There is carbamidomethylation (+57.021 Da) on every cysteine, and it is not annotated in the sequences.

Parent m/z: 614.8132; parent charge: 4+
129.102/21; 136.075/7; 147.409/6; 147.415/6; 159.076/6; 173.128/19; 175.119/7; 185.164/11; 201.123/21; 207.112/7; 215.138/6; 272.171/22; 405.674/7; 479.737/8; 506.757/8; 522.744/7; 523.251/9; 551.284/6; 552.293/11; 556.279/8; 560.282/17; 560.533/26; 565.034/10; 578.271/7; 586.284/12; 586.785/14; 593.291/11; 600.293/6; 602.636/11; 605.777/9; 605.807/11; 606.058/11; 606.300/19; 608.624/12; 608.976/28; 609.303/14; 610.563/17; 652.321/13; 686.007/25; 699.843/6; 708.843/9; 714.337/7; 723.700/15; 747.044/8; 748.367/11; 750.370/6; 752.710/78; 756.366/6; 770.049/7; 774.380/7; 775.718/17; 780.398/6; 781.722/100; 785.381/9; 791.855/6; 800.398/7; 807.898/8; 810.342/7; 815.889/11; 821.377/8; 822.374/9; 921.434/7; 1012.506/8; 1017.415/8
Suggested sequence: ISSLTLHVRSHTGEKPYECNK, fairly confident
Modifications: only the fixed ones
Chemical formula: C105H170N32O34S
Share of listed intensity explained: 40%
Cleavages seen: 7 of 20
Measured neutral mass: 2455.224 Da
Ions assigned: 810.342 y6 | 405.674 y6++ | 921.434 y15++ | 652.321 y16+++ | 686.007 y17+++ | 723.700 y18+++ | 752.710 y19+++ | 781.722 y20+++ | 201.123 b2 | 129.102 y1-H2O | 173.128 a2 | 610.563 p-NH3++++ | 136.075 immonium Y

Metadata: Recorded for this sample: run type: standard. Spectra were acquired by HCD fragmentation. Source: synthetic peptides.